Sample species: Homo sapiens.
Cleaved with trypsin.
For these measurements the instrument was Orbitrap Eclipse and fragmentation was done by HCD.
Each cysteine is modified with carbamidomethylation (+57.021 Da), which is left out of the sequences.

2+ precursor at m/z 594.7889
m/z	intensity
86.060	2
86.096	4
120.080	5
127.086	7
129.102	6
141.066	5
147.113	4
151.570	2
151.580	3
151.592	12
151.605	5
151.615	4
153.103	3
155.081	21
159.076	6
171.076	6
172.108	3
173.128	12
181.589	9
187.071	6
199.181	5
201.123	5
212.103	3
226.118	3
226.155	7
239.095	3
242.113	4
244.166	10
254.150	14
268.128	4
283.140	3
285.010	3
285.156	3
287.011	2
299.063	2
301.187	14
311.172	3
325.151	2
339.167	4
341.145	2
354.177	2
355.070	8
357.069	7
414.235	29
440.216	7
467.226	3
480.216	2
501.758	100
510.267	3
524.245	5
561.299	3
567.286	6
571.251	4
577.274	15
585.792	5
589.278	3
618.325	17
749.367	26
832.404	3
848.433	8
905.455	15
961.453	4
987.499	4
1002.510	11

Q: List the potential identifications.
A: GQ[Deamidated]PGVMGFP[Oxidation]GPK 99%

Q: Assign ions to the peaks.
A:
147.113: y1 +K
244.166: y2 +P
301.187: y3 +G
414.235: y4 +P[Oxidation]
561.299: y5 +F
618.325: y6 +G
749.367: y7 +M
848.433: y8 +V
905.455: y9 +G
1002.510: y10 +P
501.758: y10^2
187.071: b2 +GQ[Deamidated]
341.145: b4 +PG
440.216: b5 +V
571.251: b6 +M
129.102: y1-H2O
226.155: y2-H2O
159.076: a2
127.086: int PG-CO
155.081: int PG
171.076: int P[Oxidation]G
254.150: int PGV
268.128: int P[Oxidation]GP
589.278: int PGVMGF
120.080: imm(F)

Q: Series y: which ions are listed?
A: y1, y2, y3, y4, y5, y6, y7, y8, y9 and y10.

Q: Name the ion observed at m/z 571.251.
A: It is b6 at m/z 571.251: the first 6 residues (GQPGVM), charge 1+.